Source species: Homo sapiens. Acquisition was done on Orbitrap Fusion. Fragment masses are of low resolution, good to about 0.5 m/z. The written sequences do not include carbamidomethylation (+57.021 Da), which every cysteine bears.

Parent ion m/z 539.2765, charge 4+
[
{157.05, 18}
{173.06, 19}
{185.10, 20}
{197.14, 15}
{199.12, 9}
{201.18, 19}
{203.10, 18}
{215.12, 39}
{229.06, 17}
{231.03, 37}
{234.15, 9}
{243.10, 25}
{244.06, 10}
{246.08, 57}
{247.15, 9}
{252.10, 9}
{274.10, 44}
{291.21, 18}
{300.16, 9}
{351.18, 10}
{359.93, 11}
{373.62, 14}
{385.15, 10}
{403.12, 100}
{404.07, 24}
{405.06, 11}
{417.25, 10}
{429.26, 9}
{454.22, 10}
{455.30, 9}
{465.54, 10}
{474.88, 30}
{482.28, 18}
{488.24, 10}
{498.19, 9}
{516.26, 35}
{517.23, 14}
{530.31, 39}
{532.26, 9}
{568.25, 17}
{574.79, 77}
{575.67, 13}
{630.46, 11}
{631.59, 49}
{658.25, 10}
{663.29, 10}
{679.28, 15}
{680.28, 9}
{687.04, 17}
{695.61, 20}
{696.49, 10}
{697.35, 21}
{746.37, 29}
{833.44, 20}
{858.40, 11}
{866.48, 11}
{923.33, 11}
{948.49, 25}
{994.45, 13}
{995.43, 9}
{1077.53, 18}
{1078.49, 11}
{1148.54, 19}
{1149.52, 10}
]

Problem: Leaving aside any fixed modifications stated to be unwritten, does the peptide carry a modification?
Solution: Yes. To report: a heavy SILAC label on K12, a heavy SILAC label on K16 and a heavy SILAC label on K17.

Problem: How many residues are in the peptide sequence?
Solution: Length: 17 residues.

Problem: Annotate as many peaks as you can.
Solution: y2 +K[Label:13C(6)15N(2)]K[Label:13C(6)15N(2)] at 291.21 | y3 +Y at 454.22 | y4 +N at 568.25 | y5 +E at 697.35 | y6 +K[Label:13C(6)15N(2)] at 833.44 | y6 2+ at 417.25 | y7 +D at 948.49 | y7 2+ at 474.88 | y9 +AE at 1148.54 | y9 2+ at 574.79 | y10 2+ +L at 631.59 | b2 +CL at 274.10 | b3 +E at 403.12 | b4 +L at 516.26 | b5 +F at 663.29 | b3-H2O at 385.15 | a2 at 246.08 | a4 at 488.24 | b4-H2O or y12 3+ at 498.19 | b9-H2O 2+ or y8-H2O 2+ at 530.31 | y12 2+ or b6-H2O at 746.37 | y8 or b9 at 1077.53 | b3 iso1 at 404.07 | b4 iso1 at 517.23 | y9 iso1 at 1149.52

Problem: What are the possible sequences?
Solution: CLELFTELAEDK[Label:13C(6)15N(2)]ENYK[Label:13C(6)15N(2)]K[Label:13C(6)15N(2)]
Chance of being right: 0.99

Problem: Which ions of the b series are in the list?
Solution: b2, b3, b4 and b5.